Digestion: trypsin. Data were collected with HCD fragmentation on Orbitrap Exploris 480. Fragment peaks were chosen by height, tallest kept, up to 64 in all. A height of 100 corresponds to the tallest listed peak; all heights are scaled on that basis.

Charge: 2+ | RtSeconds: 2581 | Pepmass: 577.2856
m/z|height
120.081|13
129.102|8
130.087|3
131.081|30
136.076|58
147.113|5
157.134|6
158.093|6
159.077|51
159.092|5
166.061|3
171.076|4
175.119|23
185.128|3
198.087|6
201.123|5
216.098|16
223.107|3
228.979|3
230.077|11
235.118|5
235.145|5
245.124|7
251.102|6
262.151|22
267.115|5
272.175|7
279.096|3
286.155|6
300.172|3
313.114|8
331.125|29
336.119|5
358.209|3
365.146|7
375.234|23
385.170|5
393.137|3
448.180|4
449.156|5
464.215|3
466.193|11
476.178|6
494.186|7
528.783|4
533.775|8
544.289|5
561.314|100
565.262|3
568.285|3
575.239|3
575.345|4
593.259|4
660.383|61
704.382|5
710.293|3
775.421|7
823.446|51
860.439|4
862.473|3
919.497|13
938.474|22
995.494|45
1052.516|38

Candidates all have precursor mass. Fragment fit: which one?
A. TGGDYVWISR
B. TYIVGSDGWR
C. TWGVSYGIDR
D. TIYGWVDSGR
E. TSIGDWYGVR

A. The number of matched b and y ions is 14 for A, 2 for B, 2 for C, 2 for D and 2 for E.

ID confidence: probable, 85%
Lower-ranked matches: TGGDYVWLSR (outside chance, 10%)
Annotated peaks (best match):
561.314 y4+
660.383 y5+
136.076 immonium Y
159.077 b2+
823.446 y6+
995.494 y8+
1052.516 y9+
131.081 a2+
331.125 b4+
175.119 y1+
375.234 y3+
262.151 y2+
938.474 y7+
216.098 b3+
466.193 a5+
230.077 int(GGD)
313.114 b4-H2O+
245.124 y2-NH3+
494.186 b5+
272.175 int(WI-CO)
198.087 b3-H2O+
476.178 b5-H2O+
158.093 y1-NH3+
286.155 int(VW)
251.102 int(DY-CO)
159.092 immonium W
201.123 int(IS)
544.289 y4-NH3+
336.119 int(GDY)
593.259 b6+
565.262 a6+
393.137 int(GGDY)
279.096 int(DY)
358.209 y3-NH3+
300.172 int(WI)
568.285 precursor-H2O++